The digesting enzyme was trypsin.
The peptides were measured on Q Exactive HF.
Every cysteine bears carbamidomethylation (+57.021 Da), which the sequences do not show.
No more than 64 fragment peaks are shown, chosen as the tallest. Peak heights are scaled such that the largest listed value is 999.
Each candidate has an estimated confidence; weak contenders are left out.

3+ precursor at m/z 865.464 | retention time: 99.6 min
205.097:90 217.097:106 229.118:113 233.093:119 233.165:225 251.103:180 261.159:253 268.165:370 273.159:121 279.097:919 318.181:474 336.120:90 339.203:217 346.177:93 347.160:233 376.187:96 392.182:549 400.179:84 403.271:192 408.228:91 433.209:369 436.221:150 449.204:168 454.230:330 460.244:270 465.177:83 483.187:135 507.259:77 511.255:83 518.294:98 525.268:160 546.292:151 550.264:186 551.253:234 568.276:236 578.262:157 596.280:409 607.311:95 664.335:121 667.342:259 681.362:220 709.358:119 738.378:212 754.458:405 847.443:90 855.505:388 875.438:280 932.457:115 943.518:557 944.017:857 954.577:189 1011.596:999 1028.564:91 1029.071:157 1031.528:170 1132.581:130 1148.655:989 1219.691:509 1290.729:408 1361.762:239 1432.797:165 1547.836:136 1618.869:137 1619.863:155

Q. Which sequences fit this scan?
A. YDLFGIPAVADAAAAHGVTPAQAVLR (firm)

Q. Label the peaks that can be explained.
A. 754.458 = y7, 855.505 = y8, 954.577 = y9, 1011.596 = y10, 1148.655 = y11, 1219.691 = y12, 1290.729 = y13, 1361.762 = y14, 1432.797 = y15, 1547.836 = y16, 1618.869 = y17, 943.518 = y20^2, 1028.564 = y22^2, 279.097 = b2, 392.182 = b3, 709.358 = b6, 578.262 = b5-H2O, 251.103 = a2, 681.362 = a6, 205.097 = int(FG), 229.118 = int(DL), 233.165 = int(LF-CO), 261.159 = int(LF), 268.165 = int(GIP), 318.181 = int(LFG), 339.203 = int(GIPA), 376.187 = int(DLF), 433.209 = int(DLFG), 454.230 = int(PAVAD), 525.268 = int(PAVADA), 944.017 = y20^2 iso1, 1029.071 = y22^2 iso1, 1619.863 = y17 iso1

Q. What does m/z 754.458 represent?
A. m/z 754.458 is y7: the last 7 residues (PAQAVLR), charge 1+.